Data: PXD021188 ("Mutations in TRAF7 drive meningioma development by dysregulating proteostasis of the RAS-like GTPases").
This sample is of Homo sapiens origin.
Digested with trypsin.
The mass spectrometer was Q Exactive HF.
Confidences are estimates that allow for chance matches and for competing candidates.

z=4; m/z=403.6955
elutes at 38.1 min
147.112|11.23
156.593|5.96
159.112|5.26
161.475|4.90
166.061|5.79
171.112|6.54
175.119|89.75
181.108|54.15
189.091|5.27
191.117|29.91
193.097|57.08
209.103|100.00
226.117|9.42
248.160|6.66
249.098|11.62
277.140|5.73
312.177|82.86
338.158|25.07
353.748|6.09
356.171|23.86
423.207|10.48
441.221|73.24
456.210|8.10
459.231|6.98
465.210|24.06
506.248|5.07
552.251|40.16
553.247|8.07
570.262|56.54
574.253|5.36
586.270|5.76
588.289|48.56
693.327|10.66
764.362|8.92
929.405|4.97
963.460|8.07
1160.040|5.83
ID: HAFSGGRDTIEEHR
Assignment confidence: 99%
Mods: none; Calculated mass: 1610.7550 Da; Mass error: -1.3 ppm; Protein: Tryptophan--tRNA ligase, cytoplasmic (WARS1, P23381); Location: 375-388; Species: Homo sapiens; Neutral mass: 1610.753 Da
Fragment assignments: 175.12 is y1, 312.18 is y2, 156.59 is y2^2+, 441.22 is y3, 570.26 is y4, 209.10 is b2, 356.17 is b3, 929.41 is b9, 465.21 is b9^2+, 586.27 is b11^2+, 423.21 is y3-H2O, 552.25 is y4-H2O, 553.25 is y4-NH3, 693.33 is y12-H2O^2+, 338.16 is b3-H2O, 456.21 is b9-H2O^2+, 181.11 is a2